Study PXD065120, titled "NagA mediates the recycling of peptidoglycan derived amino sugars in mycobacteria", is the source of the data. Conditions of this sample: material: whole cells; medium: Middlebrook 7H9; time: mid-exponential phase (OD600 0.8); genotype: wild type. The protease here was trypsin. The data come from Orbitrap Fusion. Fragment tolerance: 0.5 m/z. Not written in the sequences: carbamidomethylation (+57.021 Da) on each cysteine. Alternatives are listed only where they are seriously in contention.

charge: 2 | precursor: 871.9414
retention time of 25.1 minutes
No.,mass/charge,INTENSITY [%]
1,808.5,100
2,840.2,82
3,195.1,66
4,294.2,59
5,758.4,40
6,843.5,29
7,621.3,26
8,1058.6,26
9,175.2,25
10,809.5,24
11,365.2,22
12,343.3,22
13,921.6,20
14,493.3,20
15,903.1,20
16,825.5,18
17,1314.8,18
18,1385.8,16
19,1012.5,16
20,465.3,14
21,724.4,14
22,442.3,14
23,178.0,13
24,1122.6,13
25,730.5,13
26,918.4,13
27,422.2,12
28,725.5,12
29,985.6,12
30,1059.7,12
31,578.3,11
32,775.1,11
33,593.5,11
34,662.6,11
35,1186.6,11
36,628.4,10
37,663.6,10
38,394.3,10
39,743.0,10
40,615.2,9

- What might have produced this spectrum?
  GHVAGAQHIPM(ox)GEVPAR, probability 98%

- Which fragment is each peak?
  y1 = 175.2; b2 = 195.1; b3 = 294.2; y3 = 343.3; b4 = 365.2; a5 = 394.3; b5 = 422.2; y4 = 442.3; a6 = 465.3; b6 = 493.3; b7 = 621.3; y6 = 628.4; b8 = 758.4; y15++ = 775.1; y16++ or a9 = 843.5; y9 = 985.6; y10 = 1122.6

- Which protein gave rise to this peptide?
  Rhodanese-like domain protein (MSMEG_6425, A0R650), residues 36 to 52.

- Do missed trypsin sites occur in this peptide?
  No missed sites.